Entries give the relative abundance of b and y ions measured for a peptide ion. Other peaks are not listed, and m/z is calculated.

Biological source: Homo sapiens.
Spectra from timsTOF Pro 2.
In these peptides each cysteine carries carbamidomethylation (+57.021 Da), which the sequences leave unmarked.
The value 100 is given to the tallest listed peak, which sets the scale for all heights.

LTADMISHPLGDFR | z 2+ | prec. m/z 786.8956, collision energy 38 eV
322.1874;80 = y2, 532.2436;100 = b5, 607.3198;33 = y5, 645.3276;56 = b6, 704.3726;49 = y6
841.4315;46 = y7, 928.4636;41 = y8, 966.4713;28 = b9, 1041.5476;32 = y9, 1172.5881;28 = y10
1251.6038;96 = b12

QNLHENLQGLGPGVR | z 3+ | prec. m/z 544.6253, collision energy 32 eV
274.1874;68 = y2, 331.2088;83 = y3, 368.6723;58 = b6++, 428.2616;27 = y4, 485.2831;55 = y5
655.3886;100 = y7, 736.3373;62 = b6, 849.4213;44 = b7, 1034.5013;28 = b9

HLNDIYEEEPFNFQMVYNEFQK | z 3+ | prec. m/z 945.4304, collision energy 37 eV
414.6980;88 = y6++, 422.2398;78 = y3, 593.3042;41 = b5, 620.7776;99 = b10++, 665.3253;42 = y5
694.3119;63 = b11++, 756.3675;47 = b6, 824.8676;69 = b13++, 828.3887;80 = y6, 846.3979;100 = y13++
885.4101;63 = b7, 927.4570;36 = y7, 954.4171;63 = b15++, 1014.4527;67 = b8, 1058.4976;26 = y8
1143.4952;65 = b9, 1186.5562;69 = y9, 1333.6245;75 = y10, 1387.6165;33 = b11, 1501.6594;25 = b12
1691.7887;11 = y13

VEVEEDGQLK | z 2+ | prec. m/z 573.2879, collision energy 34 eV
229.1183;48 = b2, 260.1969;62 = y2, 445.2769;30 = y4, 560.3038;50 = y5, 689.3464;100 = y6
818.3890;88 = y7, 917.4575;49 = y8, 1046.5000;45 = y9